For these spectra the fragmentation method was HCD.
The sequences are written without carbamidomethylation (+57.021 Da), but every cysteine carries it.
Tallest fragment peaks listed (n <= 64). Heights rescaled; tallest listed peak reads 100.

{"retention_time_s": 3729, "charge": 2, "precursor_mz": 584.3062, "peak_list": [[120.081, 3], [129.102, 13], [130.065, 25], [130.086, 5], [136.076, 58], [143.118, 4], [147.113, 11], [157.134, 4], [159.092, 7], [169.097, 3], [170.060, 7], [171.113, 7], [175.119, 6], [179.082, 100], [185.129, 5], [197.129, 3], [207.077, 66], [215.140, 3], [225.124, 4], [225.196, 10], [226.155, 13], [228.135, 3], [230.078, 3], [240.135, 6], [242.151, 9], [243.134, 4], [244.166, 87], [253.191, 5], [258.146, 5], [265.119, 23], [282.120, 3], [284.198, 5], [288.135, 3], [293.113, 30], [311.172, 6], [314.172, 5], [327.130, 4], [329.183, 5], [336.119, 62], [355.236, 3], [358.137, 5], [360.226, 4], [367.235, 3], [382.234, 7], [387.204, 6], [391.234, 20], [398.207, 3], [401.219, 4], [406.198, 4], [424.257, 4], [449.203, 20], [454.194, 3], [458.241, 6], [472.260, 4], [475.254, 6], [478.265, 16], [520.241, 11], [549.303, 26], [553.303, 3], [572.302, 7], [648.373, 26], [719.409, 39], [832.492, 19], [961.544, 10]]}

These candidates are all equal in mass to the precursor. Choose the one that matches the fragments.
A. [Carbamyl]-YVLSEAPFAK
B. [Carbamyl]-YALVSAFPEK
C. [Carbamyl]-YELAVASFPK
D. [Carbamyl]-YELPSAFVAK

The answer is C, [Carbamyl]-YELAVASFPK. b and y ion matches: 3 for A, 3 for B, 13 for C and 7 for D.

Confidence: very strong
Matched peaks: 120.08 imm F | 129.10 y1-18 | 130.09 y1-17 | 136.08 imm Y | 143.12 int. AV-28 | 147.11 y1 | 157.13 int. LA-28 | 171.11 int. AV | 179.08 a1 | 185.13 int. LA | 207.08 b1 | 215.14 int. EL-28 | 225.12 int. EL-18 | 226.16 y2-18 | 240.14 int. VAS-18 | 242.15 int. AVA | 243.13 int. EL | 244.17 y2 | 258.15 int. VAS | 284.20 int. LAV | 314.17 int. ELA | 329.18 int. AVAS | 336.12 b2 | 355.24 int. LAVA | 391.23 y3 | 449.20 b3 | 478.27 y4 | 520.24 b4 | 549.30 y5 | 648.37 y6 | 719.41 y7 | 832.49 y8 | 961.54 y9